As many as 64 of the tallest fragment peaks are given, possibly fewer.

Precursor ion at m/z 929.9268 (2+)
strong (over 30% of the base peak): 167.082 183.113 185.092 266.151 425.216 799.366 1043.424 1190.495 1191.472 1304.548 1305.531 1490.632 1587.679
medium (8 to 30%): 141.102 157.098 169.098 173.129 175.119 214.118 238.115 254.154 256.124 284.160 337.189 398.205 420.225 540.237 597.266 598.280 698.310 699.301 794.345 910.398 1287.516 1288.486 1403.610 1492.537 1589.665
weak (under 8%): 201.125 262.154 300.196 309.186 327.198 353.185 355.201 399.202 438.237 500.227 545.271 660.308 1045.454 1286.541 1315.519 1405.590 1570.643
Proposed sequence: VTAPSVNFDETTGDYSR, probability 0.99
Mods: none; Elemental formula: C79H119N21O31; Precursor mass error: +0.5 ppm; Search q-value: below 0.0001; Protein's organism: Streptococcus pneumoniae; Measured neutral mass: 1857.839 Da
Peak annotations:
y1 175.12
y2 262.15
y3 425.22
y4 540.24
y5 597.27
y6 698.31
y7 799.37
y9 1043.42
y10 1190.50
y11 1304.55
y12 1403.61
y13 1490.63
y14 1587.68
y14²⁺ 794.35
b2 201.13
y8-H2O 910.40
y11-H2O 1286.54
y11-NH3 1287.52
y14-NH3 1570.64
b2-H2O 183.11
b3-H2O 254.15
b5-H2O 438.24
a2 173.13
internal-AP-CO 141.10
internal-PS-CO 157.10
internal-PS-H2O 167.08
internal-AP 169.10
internal-PS 185.09
internal-VN 214.12
internal-PSV-H2O 266.15
internal-PSV 284.16
internal-PSVN 398.21
internal-PSVNF 545.27

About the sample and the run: The analysed material came from Streptococcus pneumoniae TIGR4. Sample details: strain: TIGR4; material: purified 70S ribosome; extract: in-gel trypsin digest, three gel slices. Proteolysis was carried out with trypsin. Instrument = Q Exactive HF.